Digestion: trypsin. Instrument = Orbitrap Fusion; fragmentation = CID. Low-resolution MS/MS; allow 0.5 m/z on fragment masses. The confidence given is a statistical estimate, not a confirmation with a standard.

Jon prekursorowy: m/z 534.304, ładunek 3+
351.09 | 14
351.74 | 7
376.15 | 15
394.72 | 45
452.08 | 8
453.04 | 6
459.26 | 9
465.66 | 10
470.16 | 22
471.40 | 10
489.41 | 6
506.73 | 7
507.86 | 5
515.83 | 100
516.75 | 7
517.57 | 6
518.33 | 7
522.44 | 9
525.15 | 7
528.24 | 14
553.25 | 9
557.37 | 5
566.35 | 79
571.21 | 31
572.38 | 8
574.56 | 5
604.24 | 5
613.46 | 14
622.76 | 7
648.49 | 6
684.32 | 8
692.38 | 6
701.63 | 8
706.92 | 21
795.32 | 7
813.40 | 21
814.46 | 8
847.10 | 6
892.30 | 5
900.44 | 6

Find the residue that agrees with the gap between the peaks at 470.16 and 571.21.
Gap 101.05: threonine (T), residue mass 101.05.

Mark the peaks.
351.09 -> y4++; 376.15 -> y1; 394.72 -> y5++; 452.08 -> b5-H2O; 459.26 -> y6++; 470.16 -> b5; 489.41 -> y2; 506.73 -> y7-H2O++; 515.83 -> y7++; 528.24 -> precursor-H2O+++; 553.25 -> b6-H2O; 566.35 -> y8++; 571.21 -> b6; 572.38 -> b6 isotope; 613.46 -> b12++; 622.76 -> y9++; 706.92 -> y11++; 795.32 -> b8-H2O; 813.40 -> b8; 814.46 -> b8 isotope; 900.44 -> b9

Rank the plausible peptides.
* STPAITLESPDIK[+229.1629] | firm, 99%